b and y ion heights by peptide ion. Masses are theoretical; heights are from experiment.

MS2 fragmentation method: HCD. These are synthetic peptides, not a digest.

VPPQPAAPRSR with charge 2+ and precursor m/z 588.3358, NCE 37
175.119 10 y1
197.128 16 b2
262.151 1 y2
294.181 3 b3
377.720 12 y7++
422.240 3 b4
441.749 5 y8++
490.275 35 y9++
515.305 3 y4
538.802 100 y10++
657.379 2 y6
754.432 36 y7
882.490 5 y8
979.543 43 y9

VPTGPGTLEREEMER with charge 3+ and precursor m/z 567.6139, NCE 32
175.119 6 y1
197.128 5 b2
298.176 2 b3
355.198 1 b4
425.198 3 y6++
435.202 3 y3
489.719 1 y7++
509.272 1 b6
546.261 2 y8++
564.245 2 y4
596.785 2 y9++
625.296 6 y10++
673.822 24 y11++
702.333 72 y12++
752.857 100 y13++
801.383 33 y14++

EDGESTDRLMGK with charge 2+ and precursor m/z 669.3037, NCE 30
147.113 24 y1
204.134 56 y2
245.077 13 b2
302.098 17 b3
335.175 18 y3
431.141 10 b4
454.237 17 y8++
547.269 100 y10++
604.360 20 y5
604.782 34 y11++
719.387 11 y6
734.247 4 b7
820.435 24 y7
890.349 6 b8
907.467 54 y8
1003.433 4 b9
1036.509 5 y9
1093.531 20 y10
1134.473 29 b10
1191.495 15 b11

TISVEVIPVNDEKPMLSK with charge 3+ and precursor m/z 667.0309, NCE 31
147.113 7 y1
215.139 42 b2
234.145 8 y2
302.171 13 b3
531.268 6 y9++
575.322 20 y5
580.803 2 y10++
629.329 100 y11++
685.871 27 y12++
703.417 7 y6
735.405 3 y13++
799.927 5 y14++
832.460 6 y7
892.977 7 y16++
947.487 3 y8
1061.530 14 y9
1160.598 3 y10
1257.651 82 y11
1370.735 5 y12

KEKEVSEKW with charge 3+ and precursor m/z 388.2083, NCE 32
205.097 41 y1
231.621 6 y3++
258.145 53 b2
275.137 8 y4++
307.679 2 b5++
333.192 100 y2
386.240 8 b3
415.716 2 b7++
453.240 10 y7++
462.235 28 y3
479.764 4 b8++
515.282 11 b4
517.761 7 y8++
549.267 88 y4
614.351 3 b5
648.335 16 y5
701.383 7 b6
777.378 13 y6
830.425 12 b7